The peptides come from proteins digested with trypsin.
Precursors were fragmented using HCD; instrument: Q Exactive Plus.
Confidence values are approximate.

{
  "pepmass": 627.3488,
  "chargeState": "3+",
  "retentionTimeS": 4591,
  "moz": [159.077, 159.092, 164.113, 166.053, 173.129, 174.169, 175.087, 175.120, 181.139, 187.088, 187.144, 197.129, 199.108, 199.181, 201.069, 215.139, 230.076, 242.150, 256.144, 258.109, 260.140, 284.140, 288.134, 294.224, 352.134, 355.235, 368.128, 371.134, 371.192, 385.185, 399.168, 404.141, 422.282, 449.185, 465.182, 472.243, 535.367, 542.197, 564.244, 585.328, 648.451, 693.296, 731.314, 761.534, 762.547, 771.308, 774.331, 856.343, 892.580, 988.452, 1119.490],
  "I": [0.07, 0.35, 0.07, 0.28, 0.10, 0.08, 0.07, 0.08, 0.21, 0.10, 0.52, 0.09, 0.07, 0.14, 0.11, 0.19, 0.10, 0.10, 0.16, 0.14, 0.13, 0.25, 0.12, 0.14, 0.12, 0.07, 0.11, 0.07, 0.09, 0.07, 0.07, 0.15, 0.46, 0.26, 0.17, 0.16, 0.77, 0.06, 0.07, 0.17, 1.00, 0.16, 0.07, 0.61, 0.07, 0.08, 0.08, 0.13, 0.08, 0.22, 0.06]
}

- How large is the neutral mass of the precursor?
  With 1.00728 as the proton mass, (m/z − 1.00728) × 3 = 1879.025 Da.

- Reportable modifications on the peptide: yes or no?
  Yes, report a heavy SILAC label on R16.

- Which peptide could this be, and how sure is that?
  #1 TLQELSSNDMLLLQLR(+6) [99%]

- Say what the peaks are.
  - 164.113: y1-NH3+
- 181.139: y1+
- 187.144: a2+
- 197.129: b2-H2O+
- 215.139: b2+
- 230.076: internal-ND
- 242.150: internal-LQ
- 258.109: internal-QE
- 294.224: y2+
- 355.235: internal-LLQ
- 371.192: internal-LQE
- 404.141: internal-SSND
- 422.282: y3+
- 472.243: b4+
- 535.367: y4+
- 585.328: b5+
- 648.451: y5+
- 761.534: y6+
- 892.580: y7+
- 988.452: b9+
- 1119.490: b10+

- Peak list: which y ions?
  y1, y2, y3, y4, y5, y6 and y7.

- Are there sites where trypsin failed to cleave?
  No.

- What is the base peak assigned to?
  m/z: 648.451 | Ion: y5+ | Description: the last 5 residues (LLQLR), charge 1+